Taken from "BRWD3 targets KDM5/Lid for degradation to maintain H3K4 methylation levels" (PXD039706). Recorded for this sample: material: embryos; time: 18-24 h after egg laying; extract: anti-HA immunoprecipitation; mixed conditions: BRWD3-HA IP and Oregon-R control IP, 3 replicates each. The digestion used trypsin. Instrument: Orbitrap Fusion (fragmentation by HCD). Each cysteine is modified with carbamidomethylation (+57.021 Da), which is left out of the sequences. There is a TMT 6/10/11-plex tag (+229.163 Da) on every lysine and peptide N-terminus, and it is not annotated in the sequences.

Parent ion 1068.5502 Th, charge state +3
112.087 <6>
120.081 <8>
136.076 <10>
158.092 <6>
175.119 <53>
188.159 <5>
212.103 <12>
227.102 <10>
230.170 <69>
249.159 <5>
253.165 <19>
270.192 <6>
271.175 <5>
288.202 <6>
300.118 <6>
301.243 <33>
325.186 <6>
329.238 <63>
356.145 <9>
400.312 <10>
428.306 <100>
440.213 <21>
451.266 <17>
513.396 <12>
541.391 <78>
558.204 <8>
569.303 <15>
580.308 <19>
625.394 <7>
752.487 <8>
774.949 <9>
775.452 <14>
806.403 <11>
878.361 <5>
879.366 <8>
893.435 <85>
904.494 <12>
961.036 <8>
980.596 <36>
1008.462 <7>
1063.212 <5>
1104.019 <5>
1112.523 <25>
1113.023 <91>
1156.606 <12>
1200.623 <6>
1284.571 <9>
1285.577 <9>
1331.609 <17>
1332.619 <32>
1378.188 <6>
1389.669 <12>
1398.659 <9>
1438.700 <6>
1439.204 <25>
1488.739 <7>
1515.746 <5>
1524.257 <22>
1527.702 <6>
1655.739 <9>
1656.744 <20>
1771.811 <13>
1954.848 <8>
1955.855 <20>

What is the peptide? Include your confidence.
- VVIPNLDIRPSDEEIFEDSPEEYIR (confident, 99%)

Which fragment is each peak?
428.31 is b2 | 893.44 is y7 | 541.39 is b3 | 230.17 is whole tag | 329.24 is b1 | 175.12 is y1 | 980.60 is b7 | 301.24 is a1 | 1112.52 is y18++ | 440.21 is PNLD internal | 580.31 is y4 | 451.27 is y3 | 775.45 is b12++ 13C | 513.40 is a3 | 212.10 is PN internal | 806.40 is y6 | 227.10 is PE internal | 400.31 is a2 | 136.08 is immonium Y | 774.95 is b12++ | 356.15 is PEE internal | 1285.58 is y10 13C | 1284.57 is y10 | 1655.74 is y13 | 120.08 is immonium F | 558.20 is PSDEE internal | 752.49 is b5 | 1954.85 is y16 | 1008.46 is y8 | 625.39 is b9++ | 325.19 is IPN internal | 158.09 is y1-NH3 | 112.09 is immonium R-NH3 | 288.20 is y2 | 270.19 is y2-H2O | 300.12 is PSD internal | 271.18 is y2-NH3 | 1104.02 is y18-NH3++

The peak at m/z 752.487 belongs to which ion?
At m/z 752.487 the ion is b5, which denotes the first 5 residues (VVIPN), charge 1+.

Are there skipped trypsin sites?
Zero missed sites.

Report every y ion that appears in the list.
y1, y2, y3, y4, y6, y7, y8, y10, y13, y16 and y18.

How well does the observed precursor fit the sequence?
Calculation gives m/z 1068.5485, hence an error of +1.6 ppm.